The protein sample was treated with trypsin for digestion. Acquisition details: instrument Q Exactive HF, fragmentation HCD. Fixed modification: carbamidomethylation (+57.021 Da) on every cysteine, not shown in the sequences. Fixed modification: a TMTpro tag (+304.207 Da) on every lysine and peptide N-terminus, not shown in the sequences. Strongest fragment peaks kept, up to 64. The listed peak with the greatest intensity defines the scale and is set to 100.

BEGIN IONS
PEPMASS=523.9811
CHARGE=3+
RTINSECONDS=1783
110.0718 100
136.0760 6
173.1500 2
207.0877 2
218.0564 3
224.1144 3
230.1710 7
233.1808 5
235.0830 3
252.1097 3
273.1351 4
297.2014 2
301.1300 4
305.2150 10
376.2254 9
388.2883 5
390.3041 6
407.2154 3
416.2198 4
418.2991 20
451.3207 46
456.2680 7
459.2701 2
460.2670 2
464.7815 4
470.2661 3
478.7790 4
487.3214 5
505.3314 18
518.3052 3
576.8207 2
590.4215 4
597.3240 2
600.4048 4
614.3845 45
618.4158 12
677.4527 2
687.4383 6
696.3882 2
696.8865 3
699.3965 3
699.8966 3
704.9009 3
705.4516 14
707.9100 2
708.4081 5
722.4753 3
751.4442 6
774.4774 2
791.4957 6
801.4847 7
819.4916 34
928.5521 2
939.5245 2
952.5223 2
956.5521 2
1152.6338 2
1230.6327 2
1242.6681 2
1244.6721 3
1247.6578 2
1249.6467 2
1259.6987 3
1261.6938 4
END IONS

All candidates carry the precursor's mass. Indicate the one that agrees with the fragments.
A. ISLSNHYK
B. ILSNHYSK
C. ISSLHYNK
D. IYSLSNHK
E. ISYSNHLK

Answer: A
Matching b and y ions: 14 for A, 6 for B, 6 for C, 4 for D and 5 for E.

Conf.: 99%
Assigned peaks:
110.0718: imm(H)
136.0760: imm(Y)
224.1144: internal-NH-CO
252.1097: internal-NH
273.1351: internal-HY-CO
301.1300: internal-HY
305.2150: cleaved tag
376.2254: y3^2+
390.3041: a1
418.2991: b1
451.3207: y1
470.2661: b6-NH3^2+
478.7790: b6^2+
487.3214: b2-H2O
505.3314: b2
518.3052: precursor-NH3^3+
576.8207: y7^2+
590.4215: a3
600.4048: b3-H2O
614.3845: y2
618.4158: b3
677.4527: a4
687.4383: b4-H2O
705.4516: b4
751.4442: y3
791.4957: a5
801.4847: b5-H2O
819.4916: b5
928.5521: a6
939.5245: b6-NH3
952.5223: y5
956.5521: b6
1152.6338: y7